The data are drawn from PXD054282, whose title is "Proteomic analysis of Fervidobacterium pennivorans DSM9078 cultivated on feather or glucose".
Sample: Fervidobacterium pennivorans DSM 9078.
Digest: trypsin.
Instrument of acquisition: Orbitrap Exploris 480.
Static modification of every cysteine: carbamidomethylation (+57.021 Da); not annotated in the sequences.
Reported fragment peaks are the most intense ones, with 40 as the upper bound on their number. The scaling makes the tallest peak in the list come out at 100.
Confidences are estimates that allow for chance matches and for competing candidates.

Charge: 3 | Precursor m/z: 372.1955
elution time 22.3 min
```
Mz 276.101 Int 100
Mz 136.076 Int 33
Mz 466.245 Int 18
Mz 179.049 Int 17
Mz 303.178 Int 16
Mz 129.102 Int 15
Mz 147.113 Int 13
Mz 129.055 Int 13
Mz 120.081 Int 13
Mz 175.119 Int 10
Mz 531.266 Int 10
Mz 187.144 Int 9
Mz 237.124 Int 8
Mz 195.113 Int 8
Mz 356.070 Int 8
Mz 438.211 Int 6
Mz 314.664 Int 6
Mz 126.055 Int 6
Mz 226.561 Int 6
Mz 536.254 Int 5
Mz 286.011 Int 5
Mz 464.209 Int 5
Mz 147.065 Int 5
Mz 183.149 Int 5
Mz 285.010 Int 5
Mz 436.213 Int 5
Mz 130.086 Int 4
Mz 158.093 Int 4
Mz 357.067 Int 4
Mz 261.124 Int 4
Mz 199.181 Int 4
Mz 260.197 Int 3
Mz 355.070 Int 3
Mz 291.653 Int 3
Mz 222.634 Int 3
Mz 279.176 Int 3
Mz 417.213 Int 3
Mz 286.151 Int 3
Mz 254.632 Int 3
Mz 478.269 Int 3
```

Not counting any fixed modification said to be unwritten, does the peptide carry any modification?
Yes, the following: oxidation on M1.

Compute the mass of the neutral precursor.
Take the m/z, subtract 1.00728, multiply what remains by 3, and you get 1113.565 Da.

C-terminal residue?
The residue is arginine (R).

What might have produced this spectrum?
M(ox)KPYIYGAR - 0.98

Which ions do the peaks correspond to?
136.076 (imm(Y)); 158.093 (y1-NH3); 175.119 (y1); 286.151 (y3-NH3); 303.178 (y3); 466.245 (y4); 536.254 (b4)

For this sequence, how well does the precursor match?
That is an error of +0.5 ppm, since the calculated m/z is 372.1953.